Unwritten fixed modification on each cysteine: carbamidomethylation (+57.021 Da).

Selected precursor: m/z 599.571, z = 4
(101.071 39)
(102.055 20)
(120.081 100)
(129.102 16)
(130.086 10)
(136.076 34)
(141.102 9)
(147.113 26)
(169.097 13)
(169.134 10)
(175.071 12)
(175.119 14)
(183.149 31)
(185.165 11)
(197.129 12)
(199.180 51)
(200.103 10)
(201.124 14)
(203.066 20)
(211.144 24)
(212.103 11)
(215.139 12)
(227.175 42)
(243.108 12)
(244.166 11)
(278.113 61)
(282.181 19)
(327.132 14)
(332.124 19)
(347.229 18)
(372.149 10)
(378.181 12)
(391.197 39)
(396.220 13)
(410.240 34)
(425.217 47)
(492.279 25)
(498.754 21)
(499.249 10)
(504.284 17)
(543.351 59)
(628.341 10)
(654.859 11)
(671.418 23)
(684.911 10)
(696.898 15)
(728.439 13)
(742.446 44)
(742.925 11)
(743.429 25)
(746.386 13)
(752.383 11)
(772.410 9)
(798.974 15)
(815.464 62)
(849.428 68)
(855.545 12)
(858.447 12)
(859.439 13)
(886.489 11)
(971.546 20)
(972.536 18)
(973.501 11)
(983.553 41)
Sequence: YNILNQEQPLAQPASGQPVSLK
Assignment confidence: almost certain
Calculated monoisotopic mass: 2394.2543 Da
Source protein: Cell surface A33 antigen (GPA33, Q99795)
Position in protein: 178-199
Organism: Homo sapiens
Fragment matches:
(101.071 39) imm(Q)
(102.055 20) imm(E)
(120.081 100) unassigned
(129.102 16) y1-H2O
(130.086 10) y1-NH3
(136.076 34) imm(Y)
(141.102 9) unassigned
(147.113 26) y1
(169.097 13) unassigned
(169.134 10) unassigned
(175.071 12) unassigned
(175.119 14) unassigned
(183.149 31) unassigned
(185.165 11) unassigned
(197.129 12) unassigned
(199.180 51) unassigned
(200.103 10) unassigned
(201.124 14) unassigned
(203.066 20) unassigned
(211.144 24) unassigned
(212.103 11) unassigned
(215.139 12) y4-NH3 2+
(227.175 42) unassigned
(243.108 12) unassigned
(244.166 11) unassigned
(278.113 61) b2
(282.181 19) internal PLA
(327.132 14) unassigned
(332.124 19) unassigned
(347.229 18) y3
(372.149 10) internal NQE
(378.181 12) unassigned
(391.197 39) b3
(396.220 13) unassigned
(410.240 34) internal QPLA
(425.217 47) unassigned
(492.279 25) y10 2+
(498.754 21) unassigned
(499.249 10) unassigned
(504.284 17) b4
(543.351 59) y5
(628.341 10) unassigned
(654.859 11) unassigned
(671.418 23) y6
(684.911 10) unassigned
(696.898 15) y14 2+
(728.439 13) y7
(742.446 44) unassigned
(742.925 11) unassigned
(743.429 25) unassigned
(746.386 13) b6
(752.383 11) unassigned
(772.410 9) unassigned
(798.974 15) unassigned
(815.464 62) y8
(849.428 68) unassigned
(855.545 12) unassigned
(858.447 12) unassigned
(859.439 13) unassigned
(886.489 11) y9
(971.546 20) unassigned
(972.536 18) unassigned
(973.501 11) unassigned
(983.553 41) y10

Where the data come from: The specimen is from Homo sapiens. Sample details: material: colorectal tissue, microdissected cells (FFPE); clinical group: adenoma. The peptides result from digestion with trypsin. The fragmentation method was HCD.